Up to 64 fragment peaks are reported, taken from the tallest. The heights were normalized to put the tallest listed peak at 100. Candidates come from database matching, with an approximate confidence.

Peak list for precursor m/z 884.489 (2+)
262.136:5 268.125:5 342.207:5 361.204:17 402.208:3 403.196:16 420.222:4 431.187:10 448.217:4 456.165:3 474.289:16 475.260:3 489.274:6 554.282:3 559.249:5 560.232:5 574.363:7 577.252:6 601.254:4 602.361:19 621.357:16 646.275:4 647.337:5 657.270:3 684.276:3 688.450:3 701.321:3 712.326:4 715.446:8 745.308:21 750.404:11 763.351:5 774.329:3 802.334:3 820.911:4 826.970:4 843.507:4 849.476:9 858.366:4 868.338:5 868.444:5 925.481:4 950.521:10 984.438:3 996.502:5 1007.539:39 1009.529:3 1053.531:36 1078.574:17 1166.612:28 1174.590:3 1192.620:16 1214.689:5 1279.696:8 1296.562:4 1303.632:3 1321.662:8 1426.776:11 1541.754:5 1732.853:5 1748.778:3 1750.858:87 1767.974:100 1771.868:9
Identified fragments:
1053.531  y9
1166.612  y10
1279.696  y11
1426.776  y12
826.970  y14 2+
342.207  b3
489.274  b4
602.361  b5
715.446  b6
574.363  a5
1767.974  precursor
Plausible peptides:
1) DLLFILTAKYNAC(+57.02)IL (prob. 0.60)

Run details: The sample under study is from Mus musculus. Recorded for this sample: material: sperm from caudal epididymis; time: 8 weeks old; multiplexed genotypes: Tmem232 knockout and wild type. The peptides result from digestion with trypsin. Tandem mass spectra were obtained on timsTOF Pro. Charge deconvolution was applied to those fragments whose charge was readable.